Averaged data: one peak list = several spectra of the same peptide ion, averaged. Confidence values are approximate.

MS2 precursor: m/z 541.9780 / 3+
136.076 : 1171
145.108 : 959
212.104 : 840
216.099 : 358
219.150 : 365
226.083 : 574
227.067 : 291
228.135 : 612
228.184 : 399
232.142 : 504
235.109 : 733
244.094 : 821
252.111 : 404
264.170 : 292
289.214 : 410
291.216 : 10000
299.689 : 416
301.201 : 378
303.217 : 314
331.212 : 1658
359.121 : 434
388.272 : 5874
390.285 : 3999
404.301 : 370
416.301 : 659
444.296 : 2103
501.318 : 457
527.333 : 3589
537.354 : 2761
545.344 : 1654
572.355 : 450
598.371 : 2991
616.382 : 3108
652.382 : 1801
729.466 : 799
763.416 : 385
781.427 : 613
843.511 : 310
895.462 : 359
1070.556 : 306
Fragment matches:
- 291.216: y1
- 390.285: y2
- 537.354: y3
- 652.382: y4
- 781.427: y5
- 895.462: y6
- 232.142: b1
- 331.212: b2
- 444.296: b3
- 545.344: b4
- 616.382: b5
- 729.466: b6
- 843.511: b7
- 763.416: y5-H2O
- 527.333: b4-H2O
- 598.371: b5-H2O
- 1070.556: b9-NH3
- 303.217: a2
- 416.301: a3
- 216.099: int NE-CO
- 226.083: int NE-H2O
- 228.135: int LN
- 244.094: int NE
- 359.121: int NED
- 145.108: tag ion
Proposed peptides:
1. (+144.10)-SVLTALNEDFVK(+144.10)	99%
PTMs: an iTRAQ 4-plex tag on the N-terminus and an iTRAQ 4-plex tag on K12; Molecular formula: C68[13C]6H122N16[15N]2O22; Calculated mass: 1622.9123 Da; Share of listed intensity explained: 76%

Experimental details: The sample under study is from Plasmodium falciparum. For these spectra the fragmentation method was HCD.